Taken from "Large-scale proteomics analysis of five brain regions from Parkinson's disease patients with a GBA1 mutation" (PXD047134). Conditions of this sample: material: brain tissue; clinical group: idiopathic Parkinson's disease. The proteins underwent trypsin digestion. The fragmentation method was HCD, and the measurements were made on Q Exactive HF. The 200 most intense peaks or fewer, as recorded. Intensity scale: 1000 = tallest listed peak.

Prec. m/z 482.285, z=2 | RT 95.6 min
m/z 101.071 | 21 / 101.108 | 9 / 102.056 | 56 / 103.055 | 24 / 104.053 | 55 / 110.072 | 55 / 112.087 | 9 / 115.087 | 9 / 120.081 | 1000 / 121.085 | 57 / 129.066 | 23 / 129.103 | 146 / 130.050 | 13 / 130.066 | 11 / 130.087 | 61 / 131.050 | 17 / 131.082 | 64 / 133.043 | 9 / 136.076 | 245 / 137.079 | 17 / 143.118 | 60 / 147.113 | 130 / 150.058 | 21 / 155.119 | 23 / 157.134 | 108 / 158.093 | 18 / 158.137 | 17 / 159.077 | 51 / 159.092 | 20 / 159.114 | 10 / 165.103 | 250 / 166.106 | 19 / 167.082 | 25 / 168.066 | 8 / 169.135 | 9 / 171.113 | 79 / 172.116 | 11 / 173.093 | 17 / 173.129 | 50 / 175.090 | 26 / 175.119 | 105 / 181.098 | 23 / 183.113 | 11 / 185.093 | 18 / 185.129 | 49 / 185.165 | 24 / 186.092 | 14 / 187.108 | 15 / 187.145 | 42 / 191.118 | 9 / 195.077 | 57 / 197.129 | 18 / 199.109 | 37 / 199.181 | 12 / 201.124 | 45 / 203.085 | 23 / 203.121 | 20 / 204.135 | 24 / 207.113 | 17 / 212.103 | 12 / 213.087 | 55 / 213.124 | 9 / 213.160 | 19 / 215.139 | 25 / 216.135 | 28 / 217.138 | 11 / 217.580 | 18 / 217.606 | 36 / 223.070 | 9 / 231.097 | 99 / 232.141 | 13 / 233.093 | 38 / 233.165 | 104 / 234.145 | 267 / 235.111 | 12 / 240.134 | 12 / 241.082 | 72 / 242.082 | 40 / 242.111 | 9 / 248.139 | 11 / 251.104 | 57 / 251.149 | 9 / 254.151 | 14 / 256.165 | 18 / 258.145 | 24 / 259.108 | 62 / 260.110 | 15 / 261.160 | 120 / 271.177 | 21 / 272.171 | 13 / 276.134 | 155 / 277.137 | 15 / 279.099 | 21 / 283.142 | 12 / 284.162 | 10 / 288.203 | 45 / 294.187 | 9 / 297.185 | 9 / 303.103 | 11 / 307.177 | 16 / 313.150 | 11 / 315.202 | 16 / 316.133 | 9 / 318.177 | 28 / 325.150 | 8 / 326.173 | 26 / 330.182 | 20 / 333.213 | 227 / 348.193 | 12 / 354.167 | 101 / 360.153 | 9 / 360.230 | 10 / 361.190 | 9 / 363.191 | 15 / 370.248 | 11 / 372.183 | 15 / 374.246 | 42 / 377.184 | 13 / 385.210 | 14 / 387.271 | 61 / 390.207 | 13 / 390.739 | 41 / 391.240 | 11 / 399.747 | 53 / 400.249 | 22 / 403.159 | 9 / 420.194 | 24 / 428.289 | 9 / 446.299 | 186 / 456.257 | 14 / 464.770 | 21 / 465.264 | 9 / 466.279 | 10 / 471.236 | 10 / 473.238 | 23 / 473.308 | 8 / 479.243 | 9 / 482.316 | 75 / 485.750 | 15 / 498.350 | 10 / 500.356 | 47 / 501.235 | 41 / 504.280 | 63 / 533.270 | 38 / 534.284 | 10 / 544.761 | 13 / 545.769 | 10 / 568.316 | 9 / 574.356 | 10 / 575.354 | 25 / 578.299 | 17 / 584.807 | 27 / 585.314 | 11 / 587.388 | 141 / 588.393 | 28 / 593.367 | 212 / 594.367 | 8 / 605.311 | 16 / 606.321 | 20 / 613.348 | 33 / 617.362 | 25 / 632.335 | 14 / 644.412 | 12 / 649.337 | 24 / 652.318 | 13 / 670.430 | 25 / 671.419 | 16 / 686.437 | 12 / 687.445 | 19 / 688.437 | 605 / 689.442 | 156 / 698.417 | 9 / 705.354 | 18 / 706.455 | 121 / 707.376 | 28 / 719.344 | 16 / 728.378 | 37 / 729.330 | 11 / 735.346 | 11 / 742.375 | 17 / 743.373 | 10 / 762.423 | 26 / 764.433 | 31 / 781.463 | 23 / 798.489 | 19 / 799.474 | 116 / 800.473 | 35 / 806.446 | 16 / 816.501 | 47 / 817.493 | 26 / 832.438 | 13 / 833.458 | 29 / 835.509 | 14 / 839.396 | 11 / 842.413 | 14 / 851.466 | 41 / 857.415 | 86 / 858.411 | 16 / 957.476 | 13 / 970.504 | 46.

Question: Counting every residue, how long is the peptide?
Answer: Residues: 8.

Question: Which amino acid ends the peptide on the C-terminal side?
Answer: The residue is arginine (R).

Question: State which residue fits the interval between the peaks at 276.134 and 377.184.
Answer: Here the gap is 101.050, a match for threonine (T) with its residue mass of 101.048.

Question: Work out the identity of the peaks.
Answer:
mz,ion
101.071,imm. Q
112.087,imm. R-NH3
120.081,imm. F
121.085,imm. F 13C
158.093,y1-NH3
175.119,y1
248.139,a2
259.108,b2-NH3
260.110,b2-NH3 13C
271.177,y2-NH3
276.134,b2
277.137,b2 13C
288.203,y2
360.153,b3-NH3
370.248,y3-NH3
377.184,b3
387.271,y3
399.747,y7-H2O^2
400.249,y7-H2O^2 13C
500.356,y4
587.388,y5
588.393,y5 13C
670.430,y6-H2O
688.437,y6
689.442,y6 13C
798.489,y7-H2O
799.474,y7-NH3
800.473,y7-NH3 13C
816.501,y7

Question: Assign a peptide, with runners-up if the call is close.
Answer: FQTSLVLR
Probability: 99%
Another precursor seems to contribute: LSFISVGNK (2+, m/z 482.78): y1 147.113, b2 201.124, y3 318.177, b3 348.193, y5 504.280, y6 617.362, y7 764.433, y8 851.466